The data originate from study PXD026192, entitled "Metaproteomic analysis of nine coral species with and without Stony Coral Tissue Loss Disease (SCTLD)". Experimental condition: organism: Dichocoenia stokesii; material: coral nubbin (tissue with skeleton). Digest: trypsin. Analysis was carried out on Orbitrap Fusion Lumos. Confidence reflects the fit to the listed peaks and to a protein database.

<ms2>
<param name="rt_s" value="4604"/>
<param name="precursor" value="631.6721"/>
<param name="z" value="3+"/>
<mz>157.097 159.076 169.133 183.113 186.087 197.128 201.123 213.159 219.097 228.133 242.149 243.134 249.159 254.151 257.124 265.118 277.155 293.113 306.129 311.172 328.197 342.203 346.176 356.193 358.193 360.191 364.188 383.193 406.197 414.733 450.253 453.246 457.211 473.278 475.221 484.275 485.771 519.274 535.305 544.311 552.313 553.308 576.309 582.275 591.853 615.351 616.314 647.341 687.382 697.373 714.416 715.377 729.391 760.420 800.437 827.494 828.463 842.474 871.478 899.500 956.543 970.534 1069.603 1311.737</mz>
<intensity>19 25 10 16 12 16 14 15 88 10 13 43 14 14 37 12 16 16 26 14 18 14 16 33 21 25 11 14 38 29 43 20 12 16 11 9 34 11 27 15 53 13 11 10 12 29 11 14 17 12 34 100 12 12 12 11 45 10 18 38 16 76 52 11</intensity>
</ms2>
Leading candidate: VGAGAPVYVAAVLEYLTAE
Probability correct: 0.85
Other contenders: none
Theoretical neutral mass: 1891.9931 Da
Intensity explained: 34%
Backbone bonds with an ion: 7 of 18
Measured neutral mass: 1891.994 Da
Cleavage: one end was not made by the enzyme
Order taken from the database: V1-G2, G4-A5, V9-T17, A18-E19
Fragment ions: b_2 157.097 | internal GAG 186.087 | y_2 219.097 | b_3 228.133 | internal VAA 242.149 | internal GAGA 257.124 | a_5 328.197 | internal VLE 342.203 | b_5 356.193 | internal PVY 360.191 | internal LEY 406.197 | b_6 453.246 | b_7 552.313 | a_8 687.382 | b_8 715.377